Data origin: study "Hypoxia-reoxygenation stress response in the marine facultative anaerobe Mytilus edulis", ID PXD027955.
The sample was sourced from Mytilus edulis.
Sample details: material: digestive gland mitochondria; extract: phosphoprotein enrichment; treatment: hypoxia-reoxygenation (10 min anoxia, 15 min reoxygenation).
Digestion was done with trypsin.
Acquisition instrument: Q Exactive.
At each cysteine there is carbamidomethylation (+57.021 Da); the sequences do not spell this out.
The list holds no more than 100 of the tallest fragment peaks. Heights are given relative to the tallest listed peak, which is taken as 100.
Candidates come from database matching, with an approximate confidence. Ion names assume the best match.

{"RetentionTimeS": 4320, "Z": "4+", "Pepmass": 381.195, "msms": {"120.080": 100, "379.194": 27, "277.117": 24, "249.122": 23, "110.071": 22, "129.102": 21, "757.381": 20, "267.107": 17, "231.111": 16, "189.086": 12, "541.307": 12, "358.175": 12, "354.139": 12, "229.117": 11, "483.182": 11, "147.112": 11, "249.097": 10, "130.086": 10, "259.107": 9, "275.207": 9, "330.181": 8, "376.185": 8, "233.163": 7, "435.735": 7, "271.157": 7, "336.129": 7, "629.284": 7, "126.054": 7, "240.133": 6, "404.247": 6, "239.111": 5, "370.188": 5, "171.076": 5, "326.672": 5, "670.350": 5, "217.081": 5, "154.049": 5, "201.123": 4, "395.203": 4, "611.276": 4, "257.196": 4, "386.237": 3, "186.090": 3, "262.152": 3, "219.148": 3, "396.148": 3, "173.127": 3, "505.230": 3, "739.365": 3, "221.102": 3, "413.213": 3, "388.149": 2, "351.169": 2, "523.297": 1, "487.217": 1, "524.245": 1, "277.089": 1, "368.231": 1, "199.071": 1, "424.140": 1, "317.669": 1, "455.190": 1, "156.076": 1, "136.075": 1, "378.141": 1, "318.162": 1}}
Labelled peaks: 147.112 (y1), 275.207 (y2), 404.247 (y3), 541.307 (y4), 271.157 (y4++), 670.350 (y5), 757.381 (y6), 379.194 (y6++), 435.735 (y7++), 277.117 (b2), 376.185 (b3), 505.230 (b4), 129.102 (y1-H2O), 130.086 (y1-NH3), 257.196 (y2-H2O), 386.237 (y3-H2O), 523.297 (y4-H2O), 262.152 (y4-H2O++), 326.672 (y5-H2O++), 739.365 (y6-H2O), 370.188 (y6-H2O++), 259.107 (b2-H2O), 358.175 (b3-H2O), 487.217 (b4-H2O), 249.122 (a2), 173.127 (int. IS-CO), 189.086 (int. SE-CO), 199.071 (int. SE-H2O), 201.123 (int. IS), 217.081 (int. SE), 229.117 (int. VE), 239.111 (int. EH-CO), 249.097 (int. EH-H2O), 267.107 (int. EH), 336.129 (int. SEH-H2O), 354.139 (int. SEH), 378.141 (int. EHE-H2O), 395.203 (int. HEK), 396.148 (int. EHE), 483.182 (int. SEHE), 524.245 (int. EHEK), 110.071 (imm. H), 120.080 (imm. F)
Proposed peptide: EFVEFISEHEKK, 99%
Mods: none
Elemental formula: C70H104N16O22
Monoisotopic mass: 1520.7511 Da
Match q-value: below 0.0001
Organism: Mytilus edulis
Precursor neutral mass: 1520.751 Da
Stretches of unproven order: E1-F2